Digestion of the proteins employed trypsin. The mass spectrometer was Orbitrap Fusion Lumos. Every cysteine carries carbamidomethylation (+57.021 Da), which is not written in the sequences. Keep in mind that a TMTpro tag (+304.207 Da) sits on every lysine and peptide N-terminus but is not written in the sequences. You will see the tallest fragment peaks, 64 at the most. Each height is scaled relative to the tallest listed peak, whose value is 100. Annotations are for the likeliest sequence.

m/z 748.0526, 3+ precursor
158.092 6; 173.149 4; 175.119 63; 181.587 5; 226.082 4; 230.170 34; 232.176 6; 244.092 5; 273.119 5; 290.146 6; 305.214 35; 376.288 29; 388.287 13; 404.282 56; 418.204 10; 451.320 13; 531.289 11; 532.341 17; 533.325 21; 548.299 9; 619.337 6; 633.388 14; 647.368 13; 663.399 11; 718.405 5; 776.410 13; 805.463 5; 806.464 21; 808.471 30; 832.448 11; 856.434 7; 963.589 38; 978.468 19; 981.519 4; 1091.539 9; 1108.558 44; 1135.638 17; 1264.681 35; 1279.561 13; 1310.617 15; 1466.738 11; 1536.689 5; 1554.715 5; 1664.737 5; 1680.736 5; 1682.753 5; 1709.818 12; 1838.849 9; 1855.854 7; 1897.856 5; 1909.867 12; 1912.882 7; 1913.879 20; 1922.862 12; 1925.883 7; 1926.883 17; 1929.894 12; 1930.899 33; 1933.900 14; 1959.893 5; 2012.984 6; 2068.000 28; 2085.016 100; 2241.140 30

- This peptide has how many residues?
  Length: 14 residues.

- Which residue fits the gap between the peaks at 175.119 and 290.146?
  Peak-to-peak difference 115.027; matches aspartate (D), residue mass 115.027.

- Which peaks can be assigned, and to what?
  y1 (175.119), b1 (404.282), y5 (963.589), y8 (1264.681), whole tag (305.214), a1 (376.288), b2 (533.325), b6 (978.468), y7 (1135.638), b3 (647.368), b9 (1279.561), b4 (776.410), y12 (1709.818), y4 (531.289), y10 (1466.738), y3 (418.204), b10²⁺ (856.434), y1-NH3 (158.092), y2 (290.146), internal-EN (244.092), y2-NH3 (273.119), internal-EN-H2O (226.082)

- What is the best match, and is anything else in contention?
  VENESDEGDKIQDR, 0.99

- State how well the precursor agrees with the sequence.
  The calculated value is m/z 748.0529, and the resulting error is -0.5 ppm.